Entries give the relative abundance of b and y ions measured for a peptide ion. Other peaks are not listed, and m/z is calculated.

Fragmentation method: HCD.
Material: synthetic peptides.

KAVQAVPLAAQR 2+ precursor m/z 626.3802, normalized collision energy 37
175.119: 134 = y1+
200.139: 63 = b2+
299.208: 106 = b3+
303.178: 18 = y2+
328.198: 34 = y6++
374.215: 19 = y3+
445.252: 22 = y4+
498.303: 71 = b5+
558.336: 43 = y5+
597.372: 50 = b6+
655.389: 1000 = y6+
754.457: 263 = y7+
825.494: 449 = y8+
953.553: 431 = y9+
1052.621: 276 = y10+
1123.658: 222 = y11+

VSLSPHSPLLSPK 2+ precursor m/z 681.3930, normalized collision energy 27
147.113: 42 = y1+
187.108: 135 = b2+
244.166: 470 = y2+
300.192: 99 = b3+
311.171: 6 = b6++
331.198: 268 = y3+
387.224: 251 = b4+
439.758: 281 = y8++
444.282: 35 = y4+
459.756: 3 = b9++
484.277: 28 = b5+
488.285: 1000 = y9++
516.298: 4 = b10++
531.801: 431 = y10++
557.366: 5 = y5+
559.814: 3 = b11++
588.343: 275 = y11++
608.340: 6 = b12++
621.336: 84 = b6+
631.859: 378 = y12++
654.419: 184 = y6+
708.367: 96 = b7+
741.451: 215 = y7+
805.420: 5 = b8+
878.509: 119 = y8+
918.504: 35 = b9+
975.562: 716 = y9+
1031.588: 105 = b10+
1062.594: 165 = y10+
1118.620: 154 = b11+
1175.678: 41 = y11+
1262.710: 13 = y12+

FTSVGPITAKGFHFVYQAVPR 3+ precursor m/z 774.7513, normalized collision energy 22
249.123: 198 = b2+
272.172: 64 = y2+
336.155: 77 = b3+
435.224: 44 = b4+
442.277: 29 = y4+
492.245: 85 = b5+
558.801: 47 = y9++
570.336: 42 = y5+
660.846: 65 = y11++
672.359: 90 = b13++
702.382: 31 = b7+
724.893: 22 = y12++
733.399: 133 = y6+
745.893: 95 = b14++
760.412: 101 = y13++
795.427: 85 = b15++
810.936: 93 = y14++
832.468: 92 = y7+
916.004: 592 = y16++
940.988: 68 = b17++
944.515: 1000 = y17++
976.507: 37 = b18++
979.536: 87 = y8+
994.049: 106 = y18++
1037.565: 480 = y19++
1320.685: 34 = y11+

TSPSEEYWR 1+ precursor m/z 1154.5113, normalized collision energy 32
175.119: 684 = y1+
361.198: 186 = y2+
524.262: 837 = y3+
631.257: 219 = b6+
653.304: 1000 = y4+
794.320: 183 = b7+
966.432: 420 = y7+
980.400: 207 = b8+
1053.464: 137 = y8+

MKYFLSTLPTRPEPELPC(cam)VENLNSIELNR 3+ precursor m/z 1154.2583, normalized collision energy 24
175.119: 114 = y1+
260.143: 411 = b2+
289.162: 51 = y2+
402.246: 122 = y3+
423.206: 259 = b3+
531.289: 117 = y4+
570.274: 212 = b4+
683.359: 359 = b5+
731.405: 93 = y6+
770.391: 189 = b6+
779.388: 603 = y13++
782.913: 147 = b13++
835.930: 74 = y14++
845.448: 217 = y7+
871.438: 158 = b7+
895.961: 79 = b15++
948.978: 139 = y16++
952.503: 505 = b16++
958.532: 69 = y8+
984.522: 602 = b8+
1001.029: 73 = b17++
1062.026: 62 = y18++
1072.575: 158 = y9+
1081.045: 104 = b18++
1081.575: 106 = b9+
1130.579: 170 = b19++
1201.617: 193 = y10+
1239.126: 1000 = y21++
1295.668: 189 = y22++
1300.686: 94 = y11+
1308.664: 72 = b22++
1338.724: 91 = b11+
1346.192: 191 = y23++
1446.250: 161 = y25++
1519.784: 139 = y26++
1557.769: 348 = y13+
1601.316: 164 = y27++
1903.999: 92 = b16+

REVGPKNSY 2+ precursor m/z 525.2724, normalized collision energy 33
182.081: 114 = y1+
221.624: 7 = b4++
269.113: 259 = y2+
270.150: 26 = b5++
286.151: 90 = b2+
334.198: 127 = b6++
382.701: 508 = y7++
383.156: 73 = y3+
385.219: 180 = b3+
391.219: 627 = b7++
434.735: 621 = b8++
442.241: 650 = b4+
511.251: 17 = y4+
539.294: 138 = b5+
608.304: 50 = y5+
665.325: 53 = y6+
667.389: 1000 = b6+
764.394: 103 = y7+
781.432: 205 = b7+
868.464: 14 = b8+
893.436: 11 = y8+

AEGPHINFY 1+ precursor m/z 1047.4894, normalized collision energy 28
258.108: 11 = b3+
329.150: 11 = y2+
492.220: 608 = b5+
605.304: 1000 = b6+
693.336: 103 = y5+
719.347: 549 = b7+
790.388: 168 = y6+
847.410: 346 = y7+
866.416: 547 = b8+
976.452: 28 = y8+

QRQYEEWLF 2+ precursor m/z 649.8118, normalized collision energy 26
166.086: 501 = y1+
279.170: 286 = y2+
417.691: 63 = b6++
510.730: 355 = b7++
567.272: 191 = b8++
576.289: 65 = b4+
705.331: 102 = b5+
834.374: 518 = b6+
1020.453: 1000 = b7+
1133.537: 157 = b8+

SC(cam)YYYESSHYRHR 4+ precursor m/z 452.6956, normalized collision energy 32
175.119: 451 = y1+
248.070: 432 = b2+
312.178: 98 = y2+
314.827: 25 = y7+++
316.175: 30 = y4++
384.704: 94 = y5++
411.133: 378 = b3+
428.220: 172 = y6++
471.736: 1000 = y7++
536.258: 897 = y8++
574.197: 76 = b4+
617.789: 854 = y9++
699.321: 463 = y10++
780.853: 21 = y11++

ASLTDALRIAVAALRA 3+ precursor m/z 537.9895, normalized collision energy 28
159.076: 122 = b2+
251.161: 8 = y5++
272.160: 17 = b3+
336.214: 29 = y7++
373.208: 37 = b4+
430.277: 86 = y4+
471.274: 69 = b9++
488.235: 6 = b5+
501.314: 167 = y5+
556.327: 20 = b11++
562.867: 317 = y11++
620.380: 382 = y12++
670.904: 1000 = y13++
671.420: 825 = y7+
727.446: 603 = y14++
761.957: 39 = b15++
770.962: 215 = y15++
941.541: 82 = b9+
1111.647: 7 = b11+